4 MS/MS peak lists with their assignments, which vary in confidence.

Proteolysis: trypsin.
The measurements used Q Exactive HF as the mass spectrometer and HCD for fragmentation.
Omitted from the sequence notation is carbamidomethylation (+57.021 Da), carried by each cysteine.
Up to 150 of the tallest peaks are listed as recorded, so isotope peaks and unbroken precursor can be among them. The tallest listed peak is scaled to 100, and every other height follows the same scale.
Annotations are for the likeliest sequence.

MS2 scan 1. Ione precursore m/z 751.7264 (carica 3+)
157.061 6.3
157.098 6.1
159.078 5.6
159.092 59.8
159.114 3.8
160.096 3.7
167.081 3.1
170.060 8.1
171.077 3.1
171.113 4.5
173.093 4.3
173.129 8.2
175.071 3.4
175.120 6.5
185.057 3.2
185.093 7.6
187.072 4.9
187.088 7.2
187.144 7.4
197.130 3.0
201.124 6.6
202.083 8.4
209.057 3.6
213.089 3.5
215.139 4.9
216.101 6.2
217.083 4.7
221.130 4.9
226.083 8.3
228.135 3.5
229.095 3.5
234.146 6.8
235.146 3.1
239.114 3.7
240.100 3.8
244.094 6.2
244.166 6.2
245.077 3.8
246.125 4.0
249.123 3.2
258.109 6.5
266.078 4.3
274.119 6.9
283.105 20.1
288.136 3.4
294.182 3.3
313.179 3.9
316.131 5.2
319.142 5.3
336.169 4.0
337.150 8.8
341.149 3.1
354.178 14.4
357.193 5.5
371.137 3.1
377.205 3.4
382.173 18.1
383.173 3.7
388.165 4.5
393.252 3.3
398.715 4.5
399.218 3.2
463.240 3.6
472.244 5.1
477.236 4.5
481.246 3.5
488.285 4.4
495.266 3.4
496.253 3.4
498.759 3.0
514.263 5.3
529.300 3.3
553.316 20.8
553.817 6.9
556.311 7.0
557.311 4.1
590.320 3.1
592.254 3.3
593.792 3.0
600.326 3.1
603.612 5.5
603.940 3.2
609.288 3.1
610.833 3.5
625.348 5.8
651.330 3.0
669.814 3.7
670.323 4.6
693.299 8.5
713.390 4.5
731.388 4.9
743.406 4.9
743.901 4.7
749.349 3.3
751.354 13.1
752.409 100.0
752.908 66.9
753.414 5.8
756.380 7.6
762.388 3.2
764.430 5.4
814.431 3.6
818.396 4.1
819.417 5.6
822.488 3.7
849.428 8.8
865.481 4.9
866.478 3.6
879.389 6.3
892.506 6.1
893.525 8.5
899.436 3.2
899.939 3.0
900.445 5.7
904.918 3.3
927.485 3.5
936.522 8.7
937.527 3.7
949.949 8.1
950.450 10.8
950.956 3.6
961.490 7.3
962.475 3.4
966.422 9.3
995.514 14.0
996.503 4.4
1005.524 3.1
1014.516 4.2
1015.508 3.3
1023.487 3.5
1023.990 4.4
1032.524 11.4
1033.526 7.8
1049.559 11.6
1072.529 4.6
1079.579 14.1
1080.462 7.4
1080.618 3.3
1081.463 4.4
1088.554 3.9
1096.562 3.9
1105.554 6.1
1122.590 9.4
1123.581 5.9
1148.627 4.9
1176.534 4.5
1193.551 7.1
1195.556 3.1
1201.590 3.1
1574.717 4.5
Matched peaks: 764.430 is y6, 865.481 is y7 +T, 936.522 is y8 +A, 1122.590 is y10 +DA, 215.139 is b2 +TL, 529.300 is b5 +KGE, 731.388 is b7 +TT, 961.490 is b9 +TE, 481.246 is b9^2+, 1032.524 is b10 +A, 173.093 is y1-NH3, 1105.554 is y10-NH3, 197.130 is b2-H2O, 713.390 is b7-H2O, 357.193 is b7-H2O^2+, 814.431 is b8-H2O, 472.244 is b9-H2O^2+, 1014.516 is b10-H2O, 900.445 is b18-H2O^2+, 187.144 is a2, 866.478 is y7 13C, 937.527 is y8 13C, 1033.526 is b10 13C
ID: TLKGETTTEAVDAATAEKVFK(+43.01)
Probability: 25%
Not ruled out: TLKGETTTEAVDAATAEK(+43.01)VFK 15%
Same sequence; the site is what is uncertain.

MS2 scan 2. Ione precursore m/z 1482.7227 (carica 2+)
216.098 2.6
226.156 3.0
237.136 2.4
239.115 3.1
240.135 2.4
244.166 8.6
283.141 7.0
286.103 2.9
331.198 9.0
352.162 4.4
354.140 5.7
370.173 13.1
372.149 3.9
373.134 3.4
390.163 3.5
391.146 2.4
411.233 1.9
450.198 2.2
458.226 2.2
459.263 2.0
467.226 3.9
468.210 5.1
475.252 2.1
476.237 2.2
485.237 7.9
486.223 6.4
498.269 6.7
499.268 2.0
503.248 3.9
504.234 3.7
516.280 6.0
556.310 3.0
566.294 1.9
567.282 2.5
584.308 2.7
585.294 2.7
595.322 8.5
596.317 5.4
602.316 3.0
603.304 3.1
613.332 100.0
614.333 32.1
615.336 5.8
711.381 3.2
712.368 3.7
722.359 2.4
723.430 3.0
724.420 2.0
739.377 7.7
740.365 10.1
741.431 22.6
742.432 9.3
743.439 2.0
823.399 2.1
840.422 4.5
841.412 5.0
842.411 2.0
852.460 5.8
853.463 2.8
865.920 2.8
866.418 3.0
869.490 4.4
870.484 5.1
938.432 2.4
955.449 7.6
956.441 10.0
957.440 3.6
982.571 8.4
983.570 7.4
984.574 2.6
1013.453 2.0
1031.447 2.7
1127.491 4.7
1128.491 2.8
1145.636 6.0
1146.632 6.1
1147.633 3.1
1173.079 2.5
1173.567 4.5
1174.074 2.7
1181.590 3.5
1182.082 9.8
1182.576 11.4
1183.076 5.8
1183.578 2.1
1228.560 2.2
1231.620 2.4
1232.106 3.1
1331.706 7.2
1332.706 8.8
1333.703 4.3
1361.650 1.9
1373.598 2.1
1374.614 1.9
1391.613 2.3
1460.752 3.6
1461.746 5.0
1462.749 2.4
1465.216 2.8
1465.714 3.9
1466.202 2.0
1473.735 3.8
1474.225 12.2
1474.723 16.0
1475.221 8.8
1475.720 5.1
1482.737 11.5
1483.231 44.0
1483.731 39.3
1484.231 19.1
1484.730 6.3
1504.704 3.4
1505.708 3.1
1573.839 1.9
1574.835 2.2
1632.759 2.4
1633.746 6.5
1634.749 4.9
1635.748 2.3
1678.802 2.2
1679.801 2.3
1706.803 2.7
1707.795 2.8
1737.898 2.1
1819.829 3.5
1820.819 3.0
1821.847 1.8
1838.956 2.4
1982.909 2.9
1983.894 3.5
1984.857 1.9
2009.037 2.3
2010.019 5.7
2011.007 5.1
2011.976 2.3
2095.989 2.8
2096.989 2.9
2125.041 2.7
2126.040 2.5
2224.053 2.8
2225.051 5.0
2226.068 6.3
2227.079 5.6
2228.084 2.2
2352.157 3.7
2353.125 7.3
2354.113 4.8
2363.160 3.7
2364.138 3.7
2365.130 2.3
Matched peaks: 244.166 is y2 +PK, 331.198 is y3 +S, 459.263 is y4 +Q, 516.280 is y5 +G, 613.332 is y6 +P, 741.431 is y7 +K, 869.490 is y8 +Q, 982.571 is y9 +L, 1145.636 is y10 +Y, 1331.706 is y11 +W, 1460.752 is y12 +E, 1573.839 is y13 +L, 2010.019 is y17, 2125.041 is y18 +N(+0.98), 2363.160 is y20 +HT, 1182.082 is y20^2+, 1231.620 is y21^2+ +V, 390.163 is b4, 503.248 is b5 +I, 602.316 is b6 +V, 739.377 is b7 +H, 840.422 is b8 +T, 955.449 is b9 +N(+0.98), 1127.491 is b11 +GN(+0.98), 1228.560 is b12 +T, 1391.613 is b13 +Y, 1504.704 is b14 +L, 1633.746 is b15 +E, 1819.829 is b16 +W, 1982.909 is b17 +Y, 2095.989 is b18 +L, 2224.053 is b19 +Q, 2352.157 is b20 +K, 226.156 is y2-H2O, 498.269 is y5-H2O, 595.322 is y6-H2O, 596.317 is y6-NH3, 723.430 is y7-H2O, 852.460 is y8-NH3, 1173.079 is y20-H2O^2+, 1173.567 is y20-NH3^2+, 286.103 is b3-NH3, 372.149 is b4-H2O, 373.134 is b4-NH3, 485.237 is b5-H2O, 486.223 is b5-NH3, 584.308 is b6-H2O, 585.294 is b6-NH3, 722.359 is b7-NH3, 823.399 is b8-NH3, 938.432 is b9-NH3, 1373.598 is b13-H2O, 475.252 is a5, 711.381 is a7, 1473.735 is prec-H2O^2+, 1474.225 is prec-NH3^2+, 1482.737 is prec^2+, 216.098 is SQ internal, 237.136 is VH internal, 239.115 is HT internal, 283.141 is PGQ internal, 354.140 is HTN(+0.98) internal, 370.173 is PGQS internal, 467.226 is PGQSP internal, 499.268 is y5-H2O 13C, 614.333 is y6 13C, 615.336 is y6 13C2, 742.432 is y7 13C, 743.439 is y7 13C2, 853.463 is y8-NH3 13C, 983.570 is y9 13C, 984.574 is y9 13C2, 1128.491 is b11 13C, 1146.632 is y10 13C, 1147.633 is y10 13C2, 1174.074 is y20-NH3^2+ 13C, 1182.576 is y20^2+ 13C, 1183.076 is y20^2+ 13C2, 1183.578 is y20^2+ 13C3, 1332.706 is y11 13C, 1333.703 is y11 13C2, 1461.746 is y12 13C, 1462.749 is y12 13C2, 1474.723 is prec-NH3^2+ 13C, 1475.221 is prec-NH3^2+ 13C2, 1475.720 is prec-NH3^2+ 13C3, 1505.708 is b14 13C, 1574.835 is y13 13C, 1634.749 is b15 13C, 1635.748 is b15 13C2, 1820.819 is b16 13C, 2011.007 is y17 13C, 2096.989 is b18 13C, 2126.040 is y18 13C, 2225.051 is b19 13C, 2226.068 is b19 13C2, 2227.079 is b19 13C3
ID: SSQSIVHTN(+0.98)GN(+0.98)TYLEWYLQKPGQSPK
Probability: 55%
Not ruled out: SSQ(+0.98)SIVHTN(+0.98)GNTYLEWYLQKPGQSPK 10%
Same sequence; the site is what is uncertain.

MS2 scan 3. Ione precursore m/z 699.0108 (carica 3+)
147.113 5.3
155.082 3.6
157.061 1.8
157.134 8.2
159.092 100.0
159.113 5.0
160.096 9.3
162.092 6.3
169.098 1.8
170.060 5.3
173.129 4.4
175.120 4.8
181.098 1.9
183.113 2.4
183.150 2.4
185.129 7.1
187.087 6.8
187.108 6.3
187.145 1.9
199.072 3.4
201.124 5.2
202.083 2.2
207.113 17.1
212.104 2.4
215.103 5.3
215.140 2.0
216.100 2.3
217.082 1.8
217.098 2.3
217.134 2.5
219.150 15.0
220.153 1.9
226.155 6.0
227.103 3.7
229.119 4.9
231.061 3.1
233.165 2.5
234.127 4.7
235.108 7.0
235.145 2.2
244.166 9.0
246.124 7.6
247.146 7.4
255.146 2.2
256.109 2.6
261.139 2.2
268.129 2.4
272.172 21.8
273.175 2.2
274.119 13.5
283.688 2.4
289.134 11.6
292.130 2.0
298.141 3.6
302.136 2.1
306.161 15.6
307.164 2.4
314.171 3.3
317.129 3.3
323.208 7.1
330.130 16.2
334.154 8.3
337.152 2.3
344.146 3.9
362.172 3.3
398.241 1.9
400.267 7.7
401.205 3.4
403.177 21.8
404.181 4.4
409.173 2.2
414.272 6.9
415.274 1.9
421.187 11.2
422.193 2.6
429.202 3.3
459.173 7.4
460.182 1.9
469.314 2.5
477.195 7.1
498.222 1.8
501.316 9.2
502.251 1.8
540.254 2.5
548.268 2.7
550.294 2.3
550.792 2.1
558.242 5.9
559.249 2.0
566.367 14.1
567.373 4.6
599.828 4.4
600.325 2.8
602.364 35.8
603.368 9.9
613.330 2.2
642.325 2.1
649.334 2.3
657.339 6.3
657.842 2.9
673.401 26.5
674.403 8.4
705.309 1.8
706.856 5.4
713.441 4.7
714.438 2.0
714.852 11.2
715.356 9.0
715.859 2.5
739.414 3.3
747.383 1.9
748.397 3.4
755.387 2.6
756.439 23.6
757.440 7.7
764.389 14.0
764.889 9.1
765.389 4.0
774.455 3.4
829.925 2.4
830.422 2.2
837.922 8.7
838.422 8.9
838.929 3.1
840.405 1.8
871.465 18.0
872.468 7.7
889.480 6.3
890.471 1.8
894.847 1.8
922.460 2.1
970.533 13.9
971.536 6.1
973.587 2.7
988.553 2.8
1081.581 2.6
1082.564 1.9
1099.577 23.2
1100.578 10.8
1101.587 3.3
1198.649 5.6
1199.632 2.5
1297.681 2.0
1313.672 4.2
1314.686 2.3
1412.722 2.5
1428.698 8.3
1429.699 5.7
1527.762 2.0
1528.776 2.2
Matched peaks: 1099.577 is y10, 550.294 is y10^2+, 1198.649 is y11 +V, 599.828 is y11^2+, 1313.672 is y12 +D, 657.339 is y12^2+, 1428.698 is y13 +D, 714.852 is y13^2+, 334.154 is b6^2+, 1081.581 is y10-H2O, 1082.564 is y10-NH3, 550.792 is y10^2+ 13C, 600.325 is y11^2+ 13C, 657.842 is y12^2+ 13C, 715.356 is y13^2+ 13C, 715.859 is y13^2+ 13C2, 1100.578 is y10 13C, 1101.587 is y10 13C2, 1314.686 is y12 13C, 1429.699 is y13 13C
ID: VSVHDEDDVSLIQELAN(-17.03)TK
Probability: 20%
Not ruled out: VSVHDEDDVSLIQ(-17.03)ELANTK 15%
Same sequence; the site is what is uncertain.

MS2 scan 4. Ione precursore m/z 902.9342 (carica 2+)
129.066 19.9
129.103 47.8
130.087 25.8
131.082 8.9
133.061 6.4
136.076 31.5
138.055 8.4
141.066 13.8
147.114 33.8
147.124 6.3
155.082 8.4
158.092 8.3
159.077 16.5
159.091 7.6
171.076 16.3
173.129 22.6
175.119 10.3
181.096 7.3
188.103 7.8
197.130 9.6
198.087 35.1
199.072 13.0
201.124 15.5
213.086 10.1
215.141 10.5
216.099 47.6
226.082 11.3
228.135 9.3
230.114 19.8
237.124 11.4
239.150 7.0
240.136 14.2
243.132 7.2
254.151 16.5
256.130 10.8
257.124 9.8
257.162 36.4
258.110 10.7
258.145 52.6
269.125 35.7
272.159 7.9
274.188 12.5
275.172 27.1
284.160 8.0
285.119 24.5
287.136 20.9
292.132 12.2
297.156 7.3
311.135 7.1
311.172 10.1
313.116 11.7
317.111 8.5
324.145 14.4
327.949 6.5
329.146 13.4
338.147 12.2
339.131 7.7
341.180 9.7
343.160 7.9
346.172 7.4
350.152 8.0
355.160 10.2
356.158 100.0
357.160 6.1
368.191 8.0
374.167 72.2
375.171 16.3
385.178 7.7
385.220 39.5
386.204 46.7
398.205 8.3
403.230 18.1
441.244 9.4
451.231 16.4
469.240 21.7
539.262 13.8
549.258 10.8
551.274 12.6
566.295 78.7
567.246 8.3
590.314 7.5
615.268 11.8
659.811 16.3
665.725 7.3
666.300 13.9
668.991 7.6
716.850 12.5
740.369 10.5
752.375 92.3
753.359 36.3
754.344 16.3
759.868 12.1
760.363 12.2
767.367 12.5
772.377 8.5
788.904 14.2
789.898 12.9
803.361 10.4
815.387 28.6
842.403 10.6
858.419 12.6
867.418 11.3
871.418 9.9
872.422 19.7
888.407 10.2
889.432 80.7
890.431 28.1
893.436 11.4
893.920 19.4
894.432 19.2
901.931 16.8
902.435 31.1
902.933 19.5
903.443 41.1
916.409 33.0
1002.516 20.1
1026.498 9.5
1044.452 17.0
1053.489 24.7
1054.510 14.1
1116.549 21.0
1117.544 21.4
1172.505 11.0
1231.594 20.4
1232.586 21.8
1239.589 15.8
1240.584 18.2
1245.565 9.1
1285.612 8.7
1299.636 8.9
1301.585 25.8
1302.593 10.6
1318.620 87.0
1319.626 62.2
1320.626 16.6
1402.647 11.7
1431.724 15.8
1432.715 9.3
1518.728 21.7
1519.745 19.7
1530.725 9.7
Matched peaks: 147.114 is y1 +K, 275.172 is y2 +Q, 403.230 is y3 +Q, 566.295 is y4 +Y, 752.375 is y5 +W, 889.432 is y6 +H, 1002.516 is y7 +L, 1117.544 is y8 +N(+0.98), 1231.594 is y9 +N, 1318.620 is y10 +S, 659.811 is y10^2+, 1431.724 is y11 +I, 1518.728 is y12 +S, 759.868 is y12^2+, 867.418 is y14^2+ +SQ, 159.077 is b2 +AS, 287.136 is b3 +Q, 374.167 is b4 +S, 803.361 is b8, 1053.489 is b10 +LH, 1239.589 is b11 +W, 1402.647 is b12 +Y, 1530.725 is b13 +Q, 129.103 is y1-H2O, 130.087 is y1-NH3, 257.162 is y2-H2O, 258.145 is y2-NH3, 385.220 is y3-H2O, 386.204 is y3-NH3, 549.258 is y4-NH3, 872.422 is y6-NH3, 1301.585 is y10-NH3, 815.387 is y13-NH3^2+, 858.419 is y14-H2O^2+, 141.066 is b2-H2O, 269.125 is b3-H2O, 356.158 is b4-H2O, 469.240 is b5-H2O, 131.082 is a2, 346.172 is a4, 893.920 is prec-H2O^2+, 902.933 is prec^2+, 173.129 is SI-CO internal, 188.103 is SQ-CO internal, 198.087 is SQ-H2O internal, 201.124 is SI internal, 216.099 is SQ internal, 257.124 is QQ internal, 292.132 is YQ internal, 317.111 is SNN(+0.98) internal, 324.145 is HW internal, 343.160 is NN(+0.98)L internal, 350.152 is WY internal, 615.268 is HWYQ internal, 136.076 is imm. Y, 159.091 is imm. W, 357.160 is b4-H2O 13C, 375.171 is b4 13C, 760.363 is y12^2+ 13C, 890.431 is y6 13C, 1240.584 is b11 13C, 1302.593 is y10-NH3 13C, 1319.626 is y10 13C, 1320.626 is y10 13C2, 1432.715 is y11 13C
ID: ASQSISNN(+0.98)LHWYQQK
Probability: 95%
Mods: deamidation on N8; Molecular formula: C79H117N23O26; Error: -0.1 ppm; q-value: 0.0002